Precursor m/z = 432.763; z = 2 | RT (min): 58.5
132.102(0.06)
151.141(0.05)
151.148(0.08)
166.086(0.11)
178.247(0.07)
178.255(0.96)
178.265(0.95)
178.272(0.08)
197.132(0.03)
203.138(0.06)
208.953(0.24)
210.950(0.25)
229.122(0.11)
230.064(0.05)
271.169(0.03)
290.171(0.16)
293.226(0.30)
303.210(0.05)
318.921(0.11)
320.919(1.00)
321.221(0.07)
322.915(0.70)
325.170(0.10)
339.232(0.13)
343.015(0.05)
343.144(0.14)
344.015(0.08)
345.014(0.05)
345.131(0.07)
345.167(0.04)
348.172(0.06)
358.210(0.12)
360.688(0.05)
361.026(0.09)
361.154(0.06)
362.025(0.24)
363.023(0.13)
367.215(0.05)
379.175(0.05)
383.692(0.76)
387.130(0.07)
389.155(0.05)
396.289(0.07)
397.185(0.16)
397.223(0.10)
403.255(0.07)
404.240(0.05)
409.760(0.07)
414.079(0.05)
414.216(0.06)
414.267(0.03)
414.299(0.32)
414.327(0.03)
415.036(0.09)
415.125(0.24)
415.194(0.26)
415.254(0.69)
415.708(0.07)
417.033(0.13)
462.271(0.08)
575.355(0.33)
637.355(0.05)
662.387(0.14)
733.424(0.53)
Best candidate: KVSFLSAL
Match probability: 85%
Other possibilities: none of these 15%
Molecular formula: C41H69N9O11 | Calculated mass: 863.5117 Da | Matched intensity: 14% | Protein: Apolipoprotein A-I (APOA1, P02647) | Residues: 250-257 | Protein's organism: Homo sapiens | Neutral mass: 863.511 Da
What each peak is:
733.424  b7
575.355  b5
290.171  y3
662.387  b6
358.210  b7-18^2
462.271  b4
403.255  y4
203.138  y2
132.102  y1
637.355  y6
367.215  b7^2

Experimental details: The sample derives from Homo sapiens. The sample: material: brain tumor tissue; clinical group: medulloblastoma; extract: HLA class I immunoprecipitation (W6/32). A protease was not used on the sample before the peptides were measured. The mass spectrometer used was Orbitrap Fusion Lumos, with CID as the fragmentation method.